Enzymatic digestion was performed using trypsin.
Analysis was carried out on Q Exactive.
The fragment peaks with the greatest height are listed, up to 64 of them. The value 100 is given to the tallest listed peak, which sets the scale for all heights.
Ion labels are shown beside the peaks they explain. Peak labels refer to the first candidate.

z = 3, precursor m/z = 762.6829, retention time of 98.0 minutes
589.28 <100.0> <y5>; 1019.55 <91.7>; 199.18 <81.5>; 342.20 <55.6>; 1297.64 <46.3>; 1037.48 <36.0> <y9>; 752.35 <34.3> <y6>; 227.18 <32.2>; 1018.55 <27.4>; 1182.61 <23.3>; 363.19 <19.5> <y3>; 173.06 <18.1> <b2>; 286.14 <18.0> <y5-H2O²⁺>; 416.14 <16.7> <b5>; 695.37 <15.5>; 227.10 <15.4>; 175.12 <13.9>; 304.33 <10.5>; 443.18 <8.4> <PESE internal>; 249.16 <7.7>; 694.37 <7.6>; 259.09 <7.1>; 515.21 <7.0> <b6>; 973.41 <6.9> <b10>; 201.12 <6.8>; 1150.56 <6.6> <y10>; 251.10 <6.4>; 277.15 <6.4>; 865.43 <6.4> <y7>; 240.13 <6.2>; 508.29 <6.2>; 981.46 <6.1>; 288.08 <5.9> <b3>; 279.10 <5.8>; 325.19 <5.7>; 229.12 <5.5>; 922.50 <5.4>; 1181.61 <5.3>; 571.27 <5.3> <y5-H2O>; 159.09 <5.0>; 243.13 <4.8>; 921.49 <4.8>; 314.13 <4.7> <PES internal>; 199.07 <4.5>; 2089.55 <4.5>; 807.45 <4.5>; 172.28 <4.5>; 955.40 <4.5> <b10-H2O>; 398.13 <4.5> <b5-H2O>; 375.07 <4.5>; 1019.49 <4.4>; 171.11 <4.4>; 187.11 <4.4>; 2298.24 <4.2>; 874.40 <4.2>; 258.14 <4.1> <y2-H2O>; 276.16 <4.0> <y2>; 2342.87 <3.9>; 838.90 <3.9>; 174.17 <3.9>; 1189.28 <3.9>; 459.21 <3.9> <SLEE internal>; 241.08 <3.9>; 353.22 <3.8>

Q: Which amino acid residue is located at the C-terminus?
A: Lysine, i.e. K.

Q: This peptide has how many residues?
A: A total of 21 residues.

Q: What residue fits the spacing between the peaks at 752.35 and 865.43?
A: It works out to 113.08, which fits leucine or isoleucine (L/I) (residue mass 113.08).

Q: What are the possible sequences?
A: DGDGAVSLEEYLGDLYPESEK
Estimated probability: 99%

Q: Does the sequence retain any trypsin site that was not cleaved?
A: None present.

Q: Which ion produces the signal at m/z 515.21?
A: The peak at m/z 515.21 is assigned to b6, which represents the first 6 residues (DGDGAV), charge 1+.